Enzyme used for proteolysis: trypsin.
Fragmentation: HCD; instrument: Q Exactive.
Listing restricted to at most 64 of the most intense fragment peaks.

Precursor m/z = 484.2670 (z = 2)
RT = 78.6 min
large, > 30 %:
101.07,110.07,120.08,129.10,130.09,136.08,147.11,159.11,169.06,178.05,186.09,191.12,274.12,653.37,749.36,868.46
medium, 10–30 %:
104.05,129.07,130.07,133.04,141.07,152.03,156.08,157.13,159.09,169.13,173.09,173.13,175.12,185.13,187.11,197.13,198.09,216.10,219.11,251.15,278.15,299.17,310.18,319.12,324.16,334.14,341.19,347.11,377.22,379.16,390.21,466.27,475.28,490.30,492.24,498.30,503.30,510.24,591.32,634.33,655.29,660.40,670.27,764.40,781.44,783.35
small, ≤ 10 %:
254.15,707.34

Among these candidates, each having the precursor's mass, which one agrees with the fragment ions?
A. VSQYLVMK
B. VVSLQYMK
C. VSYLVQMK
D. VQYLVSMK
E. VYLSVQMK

A - VSQYLVMK.

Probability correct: 0.99
Assigned peaks: 101.07 (immonium Q) | 104.05 (immonium M) | 129.10 (y1-H2O) | 130.09 (y1-NH3) | 136.08 (immonium Y) | 147.11 (y1) | 159.11 (a2) | 187.11 (b2) | 278.15 (y2) | 377.22 (y3) | 379.16 (int SQY) | 490.30 (y4) | 492.24 (int SQYL) | 591.32 (b5) | 653.37 (y5) | 764.40 (y6-NH3) | 868.46 (y7)